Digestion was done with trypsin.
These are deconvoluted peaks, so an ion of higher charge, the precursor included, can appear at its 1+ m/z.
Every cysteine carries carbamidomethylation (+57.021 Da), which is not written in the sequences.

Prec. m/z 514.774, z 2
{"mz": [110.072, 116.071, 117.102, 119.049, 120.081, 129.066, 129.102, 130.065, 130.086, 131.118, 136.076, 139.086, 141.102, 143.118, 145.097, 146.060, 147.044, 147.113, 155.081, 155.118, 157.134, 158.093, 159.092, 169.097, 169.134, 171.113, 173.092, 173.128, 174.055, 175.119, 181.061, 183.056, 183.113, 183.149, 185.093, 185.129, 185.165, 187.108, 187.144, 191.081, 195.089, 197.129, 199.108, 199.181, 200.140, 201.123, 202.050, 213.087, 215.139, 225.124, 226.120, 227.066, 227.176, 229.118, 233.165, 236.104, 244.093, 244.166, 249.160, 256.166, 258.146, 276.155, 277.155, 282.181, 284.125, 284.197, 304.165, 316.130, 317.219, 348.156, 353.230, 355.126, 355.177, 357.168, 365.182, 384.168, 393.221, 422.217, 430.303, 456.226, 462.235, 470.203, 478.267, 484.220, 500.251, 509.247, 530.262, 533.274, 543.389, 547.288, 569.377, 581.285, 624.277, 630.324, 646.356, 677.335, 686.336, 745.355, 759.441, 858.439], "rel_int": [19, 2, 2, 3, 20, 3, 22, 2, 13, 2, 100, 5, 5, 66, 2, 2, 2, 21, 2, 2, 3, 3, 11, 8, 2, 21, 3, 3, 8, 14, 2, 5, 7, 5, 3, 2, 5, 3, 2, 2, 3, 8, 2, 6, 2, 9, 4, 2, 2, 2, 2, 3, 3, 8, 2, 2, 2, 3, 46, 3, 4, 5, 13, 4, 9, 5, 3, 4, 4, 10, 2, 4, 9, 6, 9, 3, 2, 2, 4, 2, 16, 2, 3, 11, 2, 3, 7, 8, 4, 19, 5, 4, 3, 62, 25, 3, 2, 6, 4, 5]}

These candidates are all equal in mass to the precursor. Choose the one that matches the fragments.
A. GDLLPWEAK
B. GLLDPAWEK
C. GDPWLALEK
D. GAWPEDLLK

B, GLLDPAWEK. Match counts for b and y ions: 3 for A, 9 for B, 3 for C and 2 for D.

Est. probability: 0.99
Peak labels:
ion	m/z
y1-H2O	129.10
y1-NH3	130.09
a2	143.12
y1	147.11
W immonium	159.09
b2	171.11
y2-H2O	258.15
y2	276.16
internal DPA	284.13
b3	284.20
internal PAW	355.18
y3	462.24
internal DPAW	470.20
b5-H2O	478.27
internal PAWE	484.22
y4	533.27
y5	630.32
y6	745.36
y7	858.44